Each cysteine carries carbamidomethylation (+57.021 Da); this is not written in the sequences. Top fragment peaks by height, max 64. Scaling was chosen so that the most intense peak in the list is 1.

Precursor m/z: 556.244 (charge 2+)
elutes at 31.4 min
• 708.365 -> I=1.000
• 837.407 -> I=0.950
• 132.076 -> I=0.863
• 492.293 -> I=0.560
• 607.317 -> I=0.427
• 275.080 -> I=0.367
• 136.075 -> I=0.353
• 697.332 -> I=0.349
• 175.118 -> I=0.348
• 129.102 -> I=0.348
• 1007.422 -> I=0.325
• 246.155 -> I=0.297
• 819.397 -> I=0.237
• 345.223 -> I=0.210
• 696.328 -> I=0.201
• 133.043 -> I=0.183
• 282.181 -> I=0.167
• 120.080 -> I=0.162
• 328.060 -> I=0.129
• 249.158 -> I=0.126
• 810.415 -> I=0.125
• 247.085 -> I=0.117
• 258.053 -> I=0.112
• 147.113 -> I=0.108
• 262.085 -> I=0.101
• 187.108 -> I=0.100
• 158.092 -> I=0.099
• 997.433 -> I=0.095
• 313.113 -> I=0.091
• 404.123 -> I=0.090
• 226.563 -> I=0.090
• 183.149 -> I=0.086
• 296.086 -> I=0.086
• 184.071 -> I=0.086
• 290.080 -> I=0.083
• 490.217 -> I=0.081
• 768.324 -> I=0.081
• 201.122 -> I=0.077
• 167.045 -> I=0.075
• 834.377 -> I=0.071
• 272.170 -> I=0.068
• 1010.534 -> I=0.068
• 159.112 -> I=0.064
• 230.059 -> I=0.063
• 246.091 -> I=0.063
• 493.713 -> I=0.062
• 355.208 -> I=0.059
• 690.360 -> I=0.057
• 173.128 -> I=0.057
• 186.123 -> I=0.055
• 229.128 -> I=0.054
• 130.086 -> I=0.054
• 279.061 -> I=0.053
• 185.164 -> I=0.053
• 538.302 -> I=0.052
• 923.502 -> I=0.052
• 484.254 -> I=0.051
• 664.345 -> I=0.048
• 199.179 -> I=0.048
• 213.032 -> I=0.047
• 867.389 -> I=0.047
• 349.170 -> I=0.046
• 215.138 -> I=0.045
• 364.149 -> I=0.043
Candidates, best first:
* NCETDFVAR, probability 0.99
Theoretical neutral mass: 1110.4764 Da | Explained intensity: 53% | Taxon: Fervidobacterium pennivorans | Neutral mass: 1110.473 Da | Specificity: one end was not made by the enzyme
Peak identities: y6+ at 708.365 | y7+ at 837.407 | y4+ at 492.293 | y5+ at 607.317 | b2+ at 275.080 | y1+ at 175.118 | y2+ at 246.155 | y7-H2O+ at 819.397 | y3+ at 345.223 | imm. C(cam) at 133.043 | imm. F at 120.080 | a2+ at 247.085 | b2-NH3+ at 258.053 | int. CE-CO at 262.085 | y1-NH3+ at 158.092 | y8+ at 997.433 | b3+ at 404.123 | int. CE at 290.080 | y8-H2O++ at 490.217 | y6-H2O+ at 690.360 | y2-NH3+ at 229.128 | int. TDF at 364.149

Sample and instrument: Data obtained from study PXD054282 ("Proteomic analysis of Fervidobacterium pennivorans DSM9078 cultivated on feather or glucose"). Sample: Fervidobacterium pennivorans DSM 9078. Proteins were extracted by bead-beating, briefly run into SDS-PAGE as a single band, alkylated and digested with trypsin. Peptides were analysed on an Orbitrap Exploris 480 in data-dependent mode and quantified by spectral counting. The sample: strain: DSM 9078; genome: CP003260. Cleavage enzyme: trypsin. The mass spectrometer used for acquisition was Orbitrap Exploris 480.